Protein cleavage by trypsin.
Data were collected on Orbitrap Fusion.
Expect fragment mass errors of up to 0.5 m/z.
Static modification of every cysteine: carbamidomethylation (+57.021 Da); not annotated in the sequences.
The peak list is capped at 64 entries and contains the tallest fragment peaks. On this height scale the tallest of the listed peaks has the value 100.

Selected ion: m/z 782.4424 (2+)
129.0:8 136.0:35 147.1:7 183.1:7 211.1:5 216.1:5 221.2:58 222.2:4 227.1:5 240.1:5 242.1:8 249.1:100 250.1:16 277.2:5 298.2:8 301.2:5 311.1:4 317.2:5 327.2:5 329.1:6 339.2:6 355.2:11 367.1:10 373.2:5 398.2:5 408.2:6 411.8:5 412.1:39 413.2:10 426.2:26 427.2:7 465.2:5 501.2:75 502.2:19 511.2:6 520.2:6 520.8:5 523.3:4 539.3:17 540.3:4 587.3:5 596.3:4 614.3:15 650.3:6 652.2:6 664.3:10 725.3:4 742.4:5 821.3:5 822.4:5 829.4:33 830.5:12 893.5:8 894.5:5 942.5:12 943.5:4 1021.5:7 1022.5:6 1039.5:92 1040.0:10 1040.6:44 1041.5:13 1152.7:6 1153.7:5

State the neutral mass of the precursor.
Computed: 1562.870 Da. Method: (m/z − 1.00728) × 2.

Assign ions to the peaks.
y1-H2O: 129.0
Imm-Y: 136.0
y1: 147.1
a2: 221.2
y2-H2O: 242.1
b2: 249.1
y3: 317.2
b3: 412.1
b3 isotope: 413.2
y5: 501.2
y5 isotope: 502.2
y10++: 520.2
y6-H2O: 596.3
y6: 614.3
y7-NH3: 725.3
y7: 742.4
b7: 822.4
y8: 829.4
y8 isotope: 830.5
y9: 942.5
y9 isotope: 943.5
y10-H2O: 1021.5
y10: 1039.5
y11: 1152.7
y11 isotope: 1153.7

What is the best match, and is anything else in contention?
TFYIPISQLPSGLK
Probability correct: 99%

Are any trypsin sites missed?
No missed sites.

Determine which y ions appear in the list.
y1, y3, y5, y6, y7, y8, y9, y10 and y11.

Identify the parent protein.
Farnesyl-diphosphate farnesyltransferase (Tery_2043, Q113N9), residues 19 to 32.